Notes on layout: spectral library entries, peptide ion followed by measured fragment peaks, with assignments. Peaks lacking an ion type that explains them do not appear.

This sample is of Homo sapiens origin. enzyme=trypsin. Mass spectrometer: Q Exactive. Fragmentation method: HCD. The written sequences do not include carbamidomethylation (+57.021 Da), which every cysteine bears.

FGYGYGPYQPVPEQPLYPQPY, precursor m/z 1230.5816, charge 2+
  182.081  4.68 "y1"
  183.149  3.72 "PL-CO internal"
  198.123  9.14 "QP-CO internal"
  209.091  2.82 "PE-H2O internal"
  211.143  6.12 "PL internal"
  226.118  57.81 "QP internal"
  227.101  5.82 "PE internal"
  261.122  3.96 "y2-H2O"
  279.133  100.00 "y2"
  318.144  3.22 "YGP internal"
  339.202  2.13 "QPL internal"
  355.160  28.34 "PEQ internal"
  374.206  7.32 "PLY internal"
  389.181  22.62 "y3-H2O"
  446.201  8.18 "GPYQ internal"
  452.211  3.15 "PEQP internal"
  487.218  6.37 "y4-NH3"
  504.244  22.50 "y4"
  551.281  4.85 "PVPEQ internal"
  560.248  4.17 "a5"
  565.297  9.39 "PEQPL internal"
  585.304  4.11 "PYQPV internal"
  588.245  2.63 "b5"
  599.320  5.11 "PLYPQ internal"
  627.252  2.98 "b6-H2O"
  645.265  2.10 "b6"
  667.303  10.19 "y5"
  728.359  17.59 "PEQPLY internal"
  877.442  7.36 "y7"
  887.369  5.33 "b8-H2O"
  905.383  3.84 "b8"
  1005.449  2.56 "a9"
  1015.423  7.28 "b9-H2O"
  1016.421  7.37 "b9-H2O isotope"
  1033.437  11.67 "b9"
  1130.486  2.12 "b10"
  1131.493  2.32 "b10 isotope"
  1211.552  4.83 "b11-H2O"
  1212.540  5.78 "b11-NH3"
  1455.647  2.26 "b13"
  1583.711  4.73 "b14"
Estimated confidence: near certain